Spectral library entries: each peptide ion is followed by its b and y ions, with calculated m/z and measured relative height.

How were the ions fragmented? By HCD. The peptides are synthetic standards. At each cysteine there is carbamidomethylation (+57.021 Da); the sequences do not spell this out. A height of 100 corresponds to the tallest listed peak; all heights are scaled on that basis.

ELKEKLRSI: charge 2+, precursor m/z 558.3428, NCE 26
437.279   100 (y7++), 745.457   89 (y6),
493.821   86 (y8++), 492.795   48 (b8++),
616.414   44 (y5), 873.552   36 (y7),
488.319   34 (y4), 500.271   18 (b4),
375.235   14 (y3), 449.279   14 (b7++),
371.229   9 (b3), 741.451   9 (b6),
243.134   7 (b2), 628.366   6 (b5),
219.134   4 (y2)

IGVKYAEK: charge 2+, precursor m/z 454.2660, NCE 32
794.441   100 (y7), 397.724   62 (y7++),
638.351   49 (y5), 510.256   47 (y4),
147.113   36 (y1), 737.419   19 (y6),
171.113   18 (b2), 347.193   16 (y3),
276.155   10 (y2), 761.419   10 (b7),
369.213   9 (y6++), 319.679   8 (y5++),
632.377   7 (b6), 270.181   5 (b3),
561.340   5 (b5)

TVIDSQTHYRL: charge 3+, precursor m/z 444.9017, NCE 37
689.373   100 (y5), 201.123   87 (b2),
588.325   80 (y4), 1019.490   75 (y8),
451.266   68 (y3), 904.464   62 (y7),
510.249   34 (y8++), 452.735   32 (y7++),
288.203   28 (y2), 817.432   24 (y6),
132.102   16 (y1), 294.666   16 (y4++),
345.190   11 (y5++), 566.791   8 (y9++),
409.219   3 (y6++), 516.266   2 (b5),
644.325   2 (b6)

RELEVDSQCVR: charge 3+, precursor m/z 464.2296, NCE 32
528.278   100 (b4), 434.218   43 (y3),
649.309   32 (y5), 742.373   25 (b6),
764.336   25 (y6), 399.235   23 (b3),
627.346   21 (b5), 562.277   19 (y4),
175.119   15 (y1), 274.187   10 (y2),
286.151   7 (b2), 829.405   3 (b7),
325.158   2 (y5++), 863.404   2 (y7),
957.464   1 (b8)

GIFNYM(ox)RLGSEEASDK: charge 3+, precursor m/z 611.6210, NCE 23
831.875   100 (y14++), 758.341   46 (y13++),
701.319   26 (y12++), 619.788   12 (y11++),
171.113   11 (b2), 549.251   9 (y5),
822.348   8 (y8), 546.270   5 (y10++),
318.181   4 (b3), 449.716   4 (b7++),
765.326   4 (y7), 506.258   3 (b8++),
534.768   3 (b9++), 147.113   2 (y1),
432.224   2 (b4), 707.327   2 (b12++),
935.432   2 (y9), 420.209   1 (y4),
595.287   1 (b5), 678.294   1 (y6),
1068.530   1 (b9)

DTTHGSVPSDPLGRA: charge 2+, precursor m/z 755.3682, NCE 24
513.314   100 (y5), 812.426   96 (y8),
698.310   56 (b7), 997.422   46 (b10),
596.807   38 (y12++), 1055.548   36 (y11),
455.188   22 (b4), 697.855   18 (y14++),
599.242   17 (b6), 647.331   17 (y13++),
710.844   14 (b14++), 512.210   12 (b5),
911.495   11 (y9), 303.178   3 (y3),
715.373   3 (y7), 1192.607   3 (y12),
628.341   2 (y6), 795.363   2 (b8),
882.395   2 (b9), 217.082   1 (b2)